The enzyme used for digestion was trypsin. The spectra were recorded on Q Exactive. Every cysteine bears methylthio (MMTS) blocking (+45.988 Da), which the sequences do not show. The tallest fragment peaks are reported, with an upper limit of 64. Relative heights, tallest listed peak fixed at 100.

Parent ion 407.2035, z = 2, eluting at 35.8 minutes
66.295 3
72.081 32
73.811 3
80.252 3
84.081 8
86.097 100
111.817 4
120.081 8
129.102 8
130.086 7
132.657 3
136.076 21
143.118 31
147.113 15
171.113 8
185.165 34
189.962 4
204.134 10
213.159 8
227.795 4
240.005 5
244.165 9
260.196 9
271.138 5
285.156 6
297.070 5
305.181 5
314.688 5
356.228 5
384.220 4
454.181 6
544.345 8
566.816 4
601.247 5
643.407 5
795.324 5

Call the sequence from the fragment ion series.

The precursor sits at m/z 407.2035 with charge 2+, so the neutral mass is 812.392 Da.

y ladder from the C-terminus, baseline water + proton = 19.018:
y1 147.113: +128.095 = K
y2 204.134: +57.021 = G
y3 305.181: +101.047 = T
y4 454.181: +149.000 = C(+45.99)
y5 601.247: +147.066 = F
Spacing between the final y ion and MH+: 212.15 = a gap consistent with L/I + V

These singly charged ions give only part of the sequence: [gap 212.15]FCTGK.

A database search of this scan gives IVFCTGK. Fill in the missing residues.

- IV: calculated 212.152, observed 212.15
Its calculated mass is 812.392 Da, and the precursor gives 812.392.

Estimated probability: 0.99
Peaks accounted for: 72.081: immonium V, 84.081: immonium K-17, 86.097: immonium L/I, 120.081: immonium F, 129.102: y1-18, 130.086: y1-17, 147.113: y1, 185.165: a2, 204.134: y2, 213.159: b2, 297.070: FC internal, 305.181: y3, 454.181: y4, 601.247: y5